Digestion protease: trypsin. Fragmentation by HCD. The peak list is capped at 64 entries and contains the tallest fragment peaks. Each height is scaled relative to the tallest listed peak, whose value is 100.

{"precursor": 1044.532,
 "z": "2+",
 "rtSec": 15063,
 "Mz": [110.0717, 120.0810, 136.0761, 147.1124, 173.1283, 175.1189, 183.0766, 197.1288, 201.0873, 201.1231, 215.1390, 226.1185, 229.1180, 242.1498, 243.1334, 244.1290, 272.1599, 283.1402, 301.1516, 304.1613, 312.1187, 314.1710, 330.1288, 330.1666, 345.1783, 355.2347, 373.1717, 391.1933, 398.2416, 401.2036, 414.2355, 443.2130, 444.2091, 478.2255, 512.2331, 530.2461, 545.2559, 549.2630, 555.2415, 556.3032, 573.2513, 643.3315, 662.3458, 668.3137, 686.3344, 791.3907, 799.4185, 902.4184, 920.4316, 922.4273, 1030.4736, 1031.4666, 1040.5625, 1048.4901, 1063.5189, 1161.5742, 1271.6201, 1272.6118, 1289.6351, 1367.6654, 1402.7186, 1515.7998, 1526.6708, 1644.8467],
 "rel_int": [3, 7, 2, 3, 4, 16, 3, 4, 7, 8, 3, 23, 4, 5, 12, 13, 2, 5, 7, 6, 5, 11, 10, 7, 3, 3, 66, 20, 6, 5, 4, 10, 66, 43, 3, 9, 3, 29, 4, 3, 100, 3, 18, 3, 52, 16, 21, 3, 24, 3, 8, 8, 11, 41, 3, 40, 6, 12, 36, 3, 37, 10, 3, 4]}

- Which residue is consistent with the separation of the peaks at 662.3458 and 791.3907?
  The gap is 129.0449, which matches glutamate (E), residue mass 129.0426.

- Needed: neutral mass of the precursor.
  M = (m/z − 1.00728) × 2 = 2087.049 Da.

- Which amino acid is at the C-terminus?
  R = arginine.

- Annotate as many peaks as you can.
  175.1189 y1 | 304.1613 y2 | 391.1933 y3 | 478.2255 y4 | 549.2630 y5 | 662.3458 y6 | 791.3907 y7 | 920.4316 y8 | 1048.4901 y9 | 1161.5742 y10 | 1289.6351 y11 | 1402.7186 y12 | 1515.7998 y13 | 1644.8467 y14 | 244.1290 b2 | 373.1717 b3 | 444.2091 b4 | 573.2513 b5 | 686.3344 b6 | 799.4185 b7 | 1040.5625 b9 | 902.4184 y8-H2O | 1030.4736 y9-H2O | 1031.4666 y9-NH3 | 1271.6201 y11-H2O | 1272.6118 y11-NH3 | 226.1185 b2-H2O | 555.2415 b5-H2O | 345.1783 a3 | 545.2559 a5 | 183.0766 internal EA-H2O | 201.0873 internal EA | 215.1390 internal LE-CO | 242.1498 internal LQ | 243.1334 internal LE | 272.1599 internal LAS | 312.1187 internal EAE-H2O | 314.1710 internal LEA | 330.1288 internal EAE | 355.2347 internal ILQ | 401.2036 internal ELAS | 443.2130 internal LEAE

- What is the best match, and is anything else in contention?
  - (carb)-SLEAEILQLQEELASSER - 99%

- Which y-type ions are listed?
  y1, y2, y3, y4, y5, y6, y7, y8, y9, y10, y11, y12, y13 and y14.